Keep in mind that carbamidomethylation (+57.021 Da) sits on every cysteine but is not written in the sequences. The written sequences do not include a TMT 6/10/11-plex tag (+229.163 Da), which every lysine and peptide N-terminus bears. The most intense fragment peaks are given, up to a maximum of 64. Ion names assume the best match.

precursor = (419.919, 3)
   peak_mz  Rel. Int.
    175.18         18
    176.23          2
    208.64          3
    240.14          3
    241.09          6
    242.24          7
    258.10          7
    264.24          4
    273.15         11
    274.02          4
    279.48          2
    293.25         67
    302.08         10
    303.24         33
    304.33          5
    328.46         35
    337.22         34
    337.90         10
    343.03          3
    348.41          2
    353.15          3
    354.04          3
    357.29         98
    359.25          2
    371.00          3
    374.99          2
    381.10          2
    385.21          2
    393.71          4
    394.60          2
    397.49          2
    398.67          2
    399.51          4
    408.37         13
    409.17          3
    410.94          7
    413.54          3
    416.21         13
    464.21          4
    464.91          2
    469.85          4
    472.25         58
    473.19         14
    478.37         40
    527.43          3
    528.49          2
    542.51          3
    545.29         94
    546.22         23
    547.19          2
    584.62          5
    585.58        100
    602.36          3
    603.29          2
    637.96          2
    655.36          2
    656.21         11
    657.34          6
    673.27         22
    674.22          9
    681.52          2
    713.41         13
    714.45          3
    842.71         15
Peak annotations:
175.18: y1
303.24: y2
416.21: y3
545.29: y4
273.15: y4^2
673.27: y5
337.22: y5^2
393.71: y6^2
359.25: b1
472.25: b2
585.58: b3
293.25: b3^2
713.41: b4
357.29: b4^2
842.71: b5
478.37: b6^2
473.19: b2 iso1
546.22: y4 iso1
674.22: y5 iso1
714.45: b4 iso1
Shortlist:
  EILQEIQR, probability 75%
  ELIQEIQR, probability 20%
Measured neutral mass: 1256.735 Da

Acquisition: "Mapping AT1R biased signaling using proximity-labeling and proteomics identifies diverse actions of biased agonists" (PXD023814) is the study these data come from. Sampled organism(s): Homo sapiens. Conditions of this sample: material: cells (streptavidin-enriched proximity-labeled proteins); genotype: doxycycline-inducible AT1R-APEX overexpression; extract: biotin-streptavidin enrichment; method: TMT multiplexed labeling, Orbitrap. The digest was prepared with trypsin. Peptide fragmentation: CID. The fragment scans are low resolution (about ±0.5 m/z).